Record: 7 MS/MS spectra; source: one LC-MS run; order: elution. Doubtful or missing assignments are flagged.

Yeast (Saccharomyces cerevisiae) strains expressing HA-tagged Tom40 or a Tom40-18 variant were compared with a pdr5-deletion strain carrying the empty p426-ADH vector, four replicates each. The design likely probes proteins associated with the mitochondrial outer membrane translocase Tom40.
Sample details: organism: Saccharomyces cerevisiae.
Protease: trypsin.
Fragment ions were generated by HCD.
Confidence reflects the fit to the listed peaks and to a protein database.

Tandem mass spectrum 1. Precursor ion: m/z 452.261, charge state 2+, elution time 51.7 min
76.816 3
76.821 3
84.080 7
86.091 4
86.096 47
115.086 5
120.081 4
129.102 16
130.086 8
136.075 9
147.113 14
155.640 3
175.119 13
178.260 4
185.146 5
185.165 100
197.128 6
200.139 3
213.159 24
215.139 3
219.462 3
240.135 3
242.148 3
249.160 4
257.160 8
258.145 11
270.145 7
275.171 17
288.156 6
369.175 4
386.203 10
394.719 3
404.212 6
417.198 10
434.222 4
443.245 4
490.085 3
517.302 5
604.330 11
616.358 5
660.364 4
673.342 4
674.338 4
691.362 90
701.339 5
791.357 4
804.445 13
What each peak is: {"185.165": "a(2)", "691.362": "y(6)", "86.096": "L/I immonium", "213.159": "b(2)", "275.171": "y(2)", "129.102": "y(1)-H2O", "147.113": "y(1)", "804.445": "y(7)", "604.330": "y(5)", "258.145": "y(2)-NH3", "417.198": "internal SSIE", "386.203": "y(3)-H2O", "257.160": "y(2)-H2O", "130.086": "y(1)-NH3", "270.145": "internal ISS-H2O", "84.080": "K-NH3 immonium", "404.212": "y(3)", "288.156": "internal ISS", "517.302": "y(4)", "674.338": "y(6)-NH3"}
Possible sequences:
  VISSIEQK, leaning
  VLSSIEQK, doubtful
  IVSSIEQK, doubtful
Observed mass: 902.507 Da

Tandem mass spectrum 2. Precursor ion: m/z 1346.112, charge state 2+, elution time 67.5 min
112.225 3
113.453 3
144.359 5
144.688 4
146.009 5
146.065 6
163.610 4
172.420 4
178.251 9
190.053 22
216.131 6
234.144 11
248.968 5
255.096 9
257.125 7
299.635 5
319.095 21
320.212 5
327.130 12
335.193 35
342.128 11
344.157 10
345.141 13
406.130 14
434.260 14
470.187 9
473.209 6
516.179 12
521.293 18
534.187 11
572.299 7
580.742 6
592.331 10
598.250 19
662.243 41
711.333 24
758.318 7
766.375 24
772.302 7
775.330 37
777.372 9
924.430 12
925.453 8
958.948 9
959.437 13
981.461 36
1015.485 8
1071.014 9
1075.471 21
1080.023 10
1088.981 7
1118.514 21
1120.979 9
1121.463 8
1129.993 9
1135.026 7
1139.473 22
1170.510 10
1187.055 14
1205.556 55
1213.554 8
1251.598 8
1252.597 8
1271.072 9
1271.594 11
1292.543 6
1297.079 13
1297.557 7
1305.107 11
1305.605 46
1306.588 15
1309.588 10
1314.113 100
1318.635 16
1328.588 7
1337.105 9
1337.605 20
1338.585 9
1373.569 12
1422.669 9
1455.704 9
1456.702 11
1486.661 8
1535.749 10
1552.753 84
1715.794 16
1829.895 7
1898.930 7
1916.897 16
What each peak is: {"1314.113": "p-CH4SO 2+", "1552.753": "y(15)", "1205.556": "y(12)", "662.243": "b(5)", "775.330": "b(6)", "981.461": "y(10)", "335.193": "y(3)", "766.375": "y(7)", "711.333": "b(6)-CH4SO", "1139.473": "b(9)", "190.053": "b(1)", "1075.471": "b(9)-CH4SO", "319.095": "b(2)", "1118.514": "y(11)", "1337.605": "p-NH3 2+", "598.250": "b(5)-CH4SO", "521.293": "y(5)", "1916.897": "y(18)", "1715.794": "y(16)", "1318.635": "y(13)", "406.130": "b(3)", "434.260": "y(4)", "1187.055": "y(22) 2+", "345.141": "internal ESQ", "924.430": "y(9)", "327.130": "internal ESQ-H2O", "516.179": "b(4)-H2O", "1373.569": "b(11)", "234.144": "y(2)", "1456.702": "y(14) isotope", "534.187": "b(4)", "342.128": "b(3)-CH4SO", "1535.749": "y(15)-NH3", "1170.510": "b(21)-NH3 2+", "592.331": "y(6)", "344.157": "internal SQQ", "1120.979": "b(20)-NH3 2+", "1455.704": "y(14)", "958.948": "y(18) 2+", "470.187": "b(4)-CH4SO", "1071.014": "y(20)-NH3 2+", "1422.669": "b(12)-CH4SO", "255.096": "b(2)-CH4SO", "1337.105": "p-H2O 2+", "1251.598": "y(23) 2+", "1486.661": "b(12)", "1121.463": "b(9)-H2O", "1015.485": "y(19) 2+", "1135.026": "y(21)-NH3 2+", "257.125": "internal QQ", "216.131": "y(2)-H2O"}
Possible sequences:
  [+42.0106]-M[+15.9949]ESQQLSNYPHISHGSAC[+71.0371]ASVTSK, fairly confident
Observed mass: 2690.209 Da

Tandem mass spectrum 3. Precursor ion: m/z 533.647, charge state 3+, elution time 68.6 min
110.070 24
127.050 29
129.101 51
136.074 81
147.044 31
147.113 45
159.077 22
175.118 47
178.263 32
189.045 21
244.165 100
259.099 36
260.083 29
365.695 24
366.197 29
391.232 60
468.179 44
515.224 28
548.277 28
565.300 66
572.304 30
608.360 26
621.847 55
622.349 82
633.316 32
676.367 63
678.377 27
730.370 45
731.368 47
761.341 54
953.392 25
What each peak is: {"244.165": "y(2)", "622.349": "b(11) 2+ isotope", "136.074": "Y immonium", "565.300": "b(10) 2+", "676.367": "b(5)", "621.847": "b(11) 2+", "129.101": "y(1)-H2O", "147.113": "y(1)", "548.277": "b(4)", "678.377": "b(12) 2+"}
Possible sequences:
  YRDLKPGEAVIIPK, fairly confident
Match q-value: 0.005
Observed mass: 1597.919 Da

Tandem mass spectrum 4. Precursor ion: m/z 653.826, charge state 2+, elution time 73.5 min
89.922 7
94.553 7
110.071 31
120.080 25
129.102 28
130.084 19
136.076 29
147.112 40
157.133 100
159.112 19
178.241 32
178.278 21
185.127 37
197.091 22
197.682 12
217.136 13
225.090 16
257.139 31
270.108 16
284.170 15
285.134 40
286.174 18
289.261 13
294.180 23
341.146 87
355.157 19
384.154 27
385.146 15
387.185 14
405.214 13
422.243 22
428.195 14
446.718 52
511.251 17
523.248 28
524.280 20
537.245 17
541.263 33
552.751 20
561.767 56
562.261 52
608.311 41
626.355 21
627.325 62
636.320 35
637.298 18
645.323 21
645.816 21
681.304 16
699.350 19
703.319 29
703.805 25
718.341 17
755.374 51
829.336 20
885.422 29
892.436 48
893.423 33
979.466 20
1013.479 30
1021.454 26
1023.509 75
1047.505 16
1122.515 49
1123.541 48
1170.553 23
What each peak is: {"157.133": "a(2)", "561.767": "y(9) 2+", "446.718": "y(7) 2+", "755.374": "y(6)", "1122.515": "y(9)", "892.436": "y(7)", "608.311": "y(5)", "147.112": "y(1)", "285.134": "internal HF", "185.127": "b(2)", "110.071": "H immonium", "257.139": "internal HF-CO", "1013.479": "b(9)", "885.422": "b(8)", "129.102": "y(1)-H2O", "1021.454": "y(8)", "120.080": "F immonium", "294.180": "y(2)", "422.243": "y(3)", "645.323": "p-NH3 2+", "552.751": "y(9)-H2O 2+", "699.350": "b(6)", "130.084": "y(1)-NH3", "286.174": "b(3)", "405.214": "y(3)-NH3"}
Possible sequences:
  AITEHFADQFK, confident
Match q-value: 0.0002
Observed mass: 1305.637 Da

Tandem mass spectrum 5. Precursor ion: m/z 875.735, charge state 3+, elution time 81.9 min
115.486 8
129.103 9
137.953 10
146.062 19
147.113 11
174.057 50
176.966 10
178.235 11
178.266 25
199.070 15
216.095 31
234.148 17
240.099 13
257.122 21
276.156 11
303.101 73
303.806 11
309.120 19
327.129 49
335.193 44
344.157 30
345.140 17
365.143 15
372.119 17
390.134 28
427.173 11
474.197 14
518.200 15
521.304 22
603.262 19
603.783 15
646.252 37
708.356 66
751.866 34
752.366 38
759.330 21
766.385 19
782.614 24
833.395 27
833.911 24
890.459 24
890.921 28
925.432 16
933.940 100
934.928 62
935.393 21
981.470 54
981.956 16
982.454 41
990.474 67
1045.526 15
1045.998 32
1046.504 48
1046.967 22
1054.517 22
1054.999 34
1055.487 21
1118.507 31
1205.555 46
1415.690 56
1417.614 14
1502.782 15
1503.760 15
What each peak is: {"933.940": "y(18) 2+", "303.101": "b(2)", "990.474": "y(19) 2+", "708.356": "y(14) 2+", "1415.690": "y(14)", "981.470": "y(10)", "174.057": "b(1)", "327.129": "internal ESQ-H2O", "1046.504": "y(20)-NH3 2+ isotope", "1205.555": "y(12)", "335.193": "y(3)", "752.366": "y(15) 2+ isotope", "646.252": "b(5)", "751.866": "y(15) 2+", "1045.998": "y(20)-NH3 2+", "1118.507": "y(11)", "344.157": "internal SQQ", "390.134": "b(3)", "833.395": "y(16) 2+", "1054.517": "y(20) 2+", "257.122": "internal QQ", "759.330": "b(6)", "146.062": "a(1)", "766.385": "y(7)", "372.119": "b(3)-H2O", "345.140": "internal ESQ", "234.148": "y(2)", "925.432": "y(18)-NH3 2+", "981.956": "y(19)-NH3 2+", "518.200": "b(4)", "365.143": "internal SNY", "147.113": "y(1)", "129.103": "y(1)-H2O"}
Possible sequences:
  [+42.0106]-MESQQLSNYSPISHGSAC[+71.0371]ASVTSK, fairly confident
Observed mass: 2624.183 Da

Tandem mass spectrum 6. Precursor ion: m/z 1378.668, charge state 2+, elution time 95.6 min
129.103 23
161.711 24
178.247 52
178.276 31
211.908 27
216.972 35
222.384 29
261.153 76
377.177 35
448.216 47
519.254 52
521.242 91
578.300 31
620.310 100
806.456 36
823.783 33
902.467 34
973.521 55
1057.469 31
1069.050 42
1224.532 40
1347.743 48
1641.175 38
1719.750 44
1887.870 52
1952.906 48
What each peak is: {"620.310": "b(6)", "521.242": "y(4)", "261.153": "y(2)", "973.521": "b(10)", "519.254": "b(5)", "448.216": "b(4)", "377.177": "b(3)", "902.467": "b(9)", "129.103": "y(1)-H2O"}
Possible sequences:
  YVNAATGKPAPM[Oxidation]ISDDVYNIVMENK, fairly confident
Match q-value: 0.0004
Observed mass: 2755.321 Da

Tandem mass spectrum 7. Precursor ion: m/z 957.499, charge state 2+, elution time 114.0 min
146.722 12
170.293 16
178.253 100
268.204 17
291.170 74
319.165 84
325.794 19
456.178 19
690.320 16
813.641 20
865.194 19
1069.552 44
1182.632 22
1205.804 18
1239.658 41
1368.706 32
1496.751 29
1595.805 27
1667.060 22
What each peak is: {"1069.552": "y(10)", "1368.706": "b(12)", "1182.632": "y(11)"}
Possible sequences:
  [-17.0265]-QIPPESPILVHC[+71.0371]SAGVGR, doubtful
Observed mass: 1912.983 Da